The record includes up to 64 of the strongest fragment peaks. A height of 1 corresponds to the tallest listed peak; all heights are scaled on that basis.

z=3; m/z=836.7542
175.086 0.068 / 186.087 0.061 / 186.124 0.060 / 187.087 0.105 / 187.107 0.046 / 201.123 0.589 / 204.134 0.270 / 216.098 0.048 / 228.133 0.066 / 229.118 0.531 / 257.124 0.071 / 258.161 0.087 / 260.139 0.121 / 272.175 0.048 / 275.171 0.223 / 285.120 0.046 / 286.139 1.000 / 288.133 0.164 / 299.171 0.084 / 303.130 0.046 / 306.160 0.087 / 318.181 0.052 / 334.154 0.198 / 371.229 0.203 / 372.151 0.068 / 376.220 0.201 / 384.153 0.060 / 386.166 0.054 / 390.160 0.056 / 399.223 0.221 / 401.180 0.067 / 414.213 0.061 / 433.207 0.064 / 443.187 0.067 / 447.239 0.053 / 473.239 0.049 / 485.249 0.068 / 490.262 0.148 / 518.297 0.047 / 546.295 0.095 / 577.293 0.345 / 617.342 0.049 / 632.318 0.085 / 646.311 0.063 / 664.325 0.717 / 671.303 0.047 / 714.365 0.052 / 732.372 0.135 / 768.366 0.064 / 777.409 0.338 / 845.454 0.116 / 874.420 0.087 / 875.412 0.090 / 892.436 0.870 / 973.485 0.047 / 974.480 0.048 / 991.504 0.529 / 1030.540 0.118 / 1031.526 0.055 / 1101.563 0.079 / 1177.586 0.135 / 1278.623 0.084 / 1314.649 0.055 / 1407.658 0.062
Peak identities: 286.139 [b3], 892.436 [y9], 664.325 [y7], 201.123 [a2], 229.118 [b2], 991.504 [y10], 577.293 [y6], 777.409 [y8], 204.134 [y2], 275.171 [y3], 399.223 [b4], 371.229 [a4], 376.220 [y4], 334.154 [int(FW)], 288.133 [int(TW)], 490.262 [y5], 1177.586 [y11], 732.372 [b6], 260.139 [int(TW-CO)], 1030.540 [b9], 845.454 [b7], 546.295 [b5], 875.412 [y9-NH3], 874.420 [y9-H2O], 306.160 [int(FW-CO)], 1278.623 [y12], 299.171 [int(LNA)], 1101.563 [b10], 257.124 [int(NAA)], 485.249 [int(WLNA)], 401.180 [int(WVD)], 228.133 [int(LN)], 646.311 [y7-H2O], 186.087 [int(NA)], 414.213 [int(WLN)], 186.124 [y2-H2O], 390.160 [int(SSNT)], 386.166 [int(NAAE)], 447.239 [int(IFW)], 318.181 [int(GIF)], 714.365 [b6-H2O], 473.239 [y5-NH3], 974.480 [y10-NH3], 216.098 [int(NT)], 518.297 [a5], 973.485 [y10-H2O], 303.130 [int(SNT)], 187.107 [y2-NH3], 285.120 [int(SNT-H2O)]
Suggested sequence: DLGIFWLNAAETWVDISSNTAGK (high, 99%)
Molecular formula: C114H170N28O36
Calculated monoisotopic mass: 2507.2333 Da
Matched intensity: 90%
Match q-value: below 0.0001
From protein: Neutral alpha-glucosidase AB (GANAB, Q14697)
Location: 310-332
Taxon: Homo sapiens
Residues whose order the peaks leave open: D1-L2, N8-A9, G22-K23

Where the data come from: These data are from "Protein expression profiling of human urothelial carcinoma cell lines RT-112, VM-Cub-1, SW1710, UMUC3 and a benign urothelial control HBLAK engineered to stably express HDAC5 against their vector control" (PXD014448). Sampled organism(s): Homo sapiens. The sample: strain: SW1710; material: cultured cells; genotype: HDAC5 overexpression (lentiviral); health: urothelial carcinoma; medium: DMEM GlutaMAX with 10% fetal calf serum. Digested with trypsin. Spectra were recorded on Q Exactive using HCD fragmentation.